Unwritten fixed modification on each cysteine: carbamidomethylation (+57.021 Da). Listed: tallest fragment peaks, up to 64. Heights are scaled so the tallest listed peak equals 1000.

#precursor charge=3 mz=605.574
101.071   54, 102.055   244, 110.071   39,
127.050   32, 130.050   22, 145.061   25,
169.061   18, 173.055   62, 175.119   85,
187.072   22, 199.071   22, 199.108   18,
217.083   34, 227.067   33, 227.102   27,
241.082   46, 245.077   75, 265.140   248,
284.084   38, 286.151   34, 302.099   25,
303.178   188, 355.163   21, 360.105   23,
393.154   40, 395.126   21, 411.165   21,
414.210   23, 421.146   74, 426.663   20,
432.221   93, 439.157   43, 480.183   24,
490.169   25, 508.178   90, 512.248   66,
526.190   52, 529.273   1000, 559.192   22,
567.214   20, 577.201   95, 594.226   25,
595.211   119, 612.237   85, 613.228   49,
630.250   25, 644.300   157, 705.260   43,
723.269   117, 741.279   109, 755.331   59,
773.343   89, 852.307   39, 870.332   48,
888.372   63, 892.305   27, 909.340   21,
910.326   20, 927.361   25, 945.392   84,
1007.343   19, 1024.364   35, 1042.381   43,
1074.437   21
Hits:
  EGDHSSQEGDEDPEQR (confident, 99%)
PTMs: none
Molecular formula: C69H103N23O35
Monoisotopic mass: 1813.6987 Da
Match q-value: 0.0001
Species: Mus musculus
Residues the ladder does not order: E1-G2
Assigned peaks: 529.273: y4; 265.140: y4++; 102.055: a1; 303.178: y2; 644.300: y5; 595.211: b6-H2O; 723.269: b7-H2O; 741.279: b7; 577.201: b11-H2O++; 432.221: y3; 508.178: b5-H2O; 773.343: y6; 175.119: y1; 945.392: y8; 245.077: int. DE; 421.146: b4-H2O; 512.248: y4-NH3; 888.372: y7; 173.055: int. GD; 755.331: y6-H2O; 101.071: imm Q; 526.190: b5; 613.228: b6; 870.332: b8; 1042.381: b10; 439.157: b4; 110.071: imm H; 852.307: b8-H2O; 284.084: b3-H2O; 1024.364: b10-H2O; 286.151: y2-NH3; 217.083: int. DE-CO; 227.067: int. DE-H2O; 227.102: int. PE; 302.099: b3; 145.061: int. GD-CO; 360.105: int. DED; 414.210: y3-H2O; 187.072: b2; 411.165: a4; 909.340: b9-H2O; 1074.437: y9; 355.163: int. PEQ; 426.663: b8-H2O++; 910.326: b9-NH3; 169.061: b2-H2O; 199.108: int. PE-CO

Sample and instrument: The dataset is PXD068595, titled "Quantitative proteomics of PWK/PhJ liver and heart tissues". The sample derives from Mus musculus. Tissue powder lysed in guanidine hydrochloride, reduced, alkylated, trypsin digested, SPE desalted; nanoLC on 50 cm C18 column, Orbitrap Exploris 480, BoxCar DDA acquisition for individual samples; high-pH fractionated pooled library acquired by DDA. Experimental condition: strain: PWK/PhJ; material: heart. Proteins were subjected to digestion with trypsin. Note that the data were acquired on Orbitrap Exploris 480 with HCD fragmentation.